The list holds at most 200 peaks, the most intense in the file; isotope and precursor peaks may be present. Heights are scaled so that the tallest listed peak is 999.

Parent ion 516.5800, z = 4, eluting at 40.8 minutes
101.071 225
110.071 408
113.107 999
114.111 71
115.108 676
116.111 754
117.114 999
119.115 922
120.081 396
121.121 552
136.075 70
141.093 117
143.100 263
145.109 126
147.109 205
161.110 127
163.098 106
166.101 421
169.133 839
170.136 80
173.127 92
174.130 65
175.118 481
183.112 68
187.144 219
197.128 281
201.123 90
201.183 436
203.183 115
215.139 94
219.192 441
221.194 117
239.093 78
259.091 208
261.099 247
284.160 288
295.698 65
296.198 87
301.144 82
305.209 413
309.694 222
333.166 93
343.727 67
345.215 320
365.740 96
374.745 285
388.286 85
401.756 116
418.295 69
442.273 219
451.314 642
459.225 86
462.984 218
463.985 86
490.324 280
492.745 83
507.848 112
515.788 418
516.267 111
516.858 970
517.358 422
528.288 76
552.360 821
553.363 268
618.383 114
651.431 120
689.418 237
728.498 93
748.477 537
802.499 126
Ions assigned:
* 451.314 = y1 +K(itraq8)
* 552.360 = y2 +T
* 651.431 = y3 +V
* 748.477 = y4 +P
* 374.745 = y4(2+)
* 490.324 = b2 +K(itraq8)G
* 618.383 = b3 +Q
* 309.694 = b3(2+)
* 689.418 = b4 +A
* 345.215 = b4(2+)
* 802.499 = b5 +L
* 401.756 = b5(2+)
* 365.740 = y4-18(2+)
* 101.071 = imm. Q
* 305.209 = whole tag
* 113.107 = reporter ion
* 114.111 = reporter ion
* 115.108 = reporter ion
* 116.111 = reporter ion
* 117.114 = reporter ion
* 119.115 = reporter ion
* 121.121 = reporter ion
* 553.363 = y2 isotope
What it could be:
  K(itraq8)GQALVTLSLPVTK(itraq8) [medium, 80%]
  (itraq8)-KGQALVTLSLPVTK(itraq8) [very low, 15%]
The doubt is over which residue is modified.

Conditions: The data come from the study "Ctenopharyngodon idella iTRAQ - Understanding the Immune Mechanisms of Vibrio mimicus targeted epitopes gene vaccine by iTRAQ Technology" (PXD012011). The origin of the sample is Ctenopharyngodon idella. The protease here was trypsin. The data come from Q Exactive.